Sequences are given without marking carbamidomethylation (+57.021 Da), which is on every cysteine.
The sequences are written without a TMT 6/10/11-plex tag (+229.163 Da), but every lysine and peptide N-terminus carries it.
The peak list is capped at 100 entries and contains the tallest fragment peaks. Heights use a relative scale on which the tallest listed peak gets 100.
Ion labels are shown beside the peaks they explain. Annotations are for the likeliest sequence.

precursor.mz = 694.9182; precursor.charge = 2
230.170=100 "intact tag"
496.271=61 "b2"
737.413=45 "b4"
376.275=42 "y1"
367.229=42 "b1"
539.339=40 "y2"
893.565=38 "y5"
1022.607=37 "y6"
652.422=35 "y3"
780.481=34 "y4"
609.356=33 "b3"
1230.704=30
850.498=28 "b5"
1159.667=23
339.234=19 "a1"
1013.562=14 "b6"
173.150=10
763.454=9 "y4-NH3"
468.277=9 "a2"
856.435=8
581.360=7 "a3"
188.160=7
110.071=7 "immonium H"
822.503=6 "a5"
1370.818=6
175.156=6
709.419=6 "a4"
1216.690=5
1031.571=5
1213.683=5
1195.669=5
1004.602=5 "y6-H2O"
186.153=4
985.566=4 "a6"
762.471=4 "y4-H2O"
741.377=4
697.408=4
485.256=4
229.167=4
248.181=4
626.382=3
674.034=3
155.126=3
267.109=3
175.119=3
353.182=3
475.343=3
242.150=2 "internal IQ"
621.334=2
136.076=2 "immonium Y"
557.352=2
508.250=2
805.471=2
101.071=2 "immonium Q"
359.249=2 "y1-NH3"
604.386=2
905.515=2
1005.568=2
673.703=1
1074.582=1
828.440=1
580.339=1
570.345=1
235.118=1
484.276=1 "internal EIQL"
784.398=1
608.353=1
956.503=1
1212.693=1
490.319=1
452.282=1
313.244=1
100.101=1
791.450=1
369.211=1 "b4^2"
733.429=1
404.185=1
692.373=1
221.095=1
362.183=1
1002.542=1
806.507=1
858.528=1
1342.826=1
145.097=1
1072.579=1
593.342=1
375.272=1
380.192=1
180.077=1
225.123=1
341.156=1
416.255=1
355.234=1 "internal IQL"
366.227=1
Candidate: HEIQLYK - 99%
Elemental formula: C59[13C]8H107N13[15N]2O16
Share of listed intensity explained: 75%
Cleavages seen: 6 of 6
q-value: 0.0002
Observed mass: 1387.822 Da
Residues the ladder does not order: none

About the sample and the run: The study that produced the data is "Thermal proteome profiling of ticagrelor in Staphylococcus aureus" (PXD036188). The sample under study is from Staphylococcus aureus. Conditions of this sample: tmt mix: ticagrelor doses and temperatures (2D thermal proteome profiling). The peptides result from digestion with trypsin. MS instrument: Q Exactive.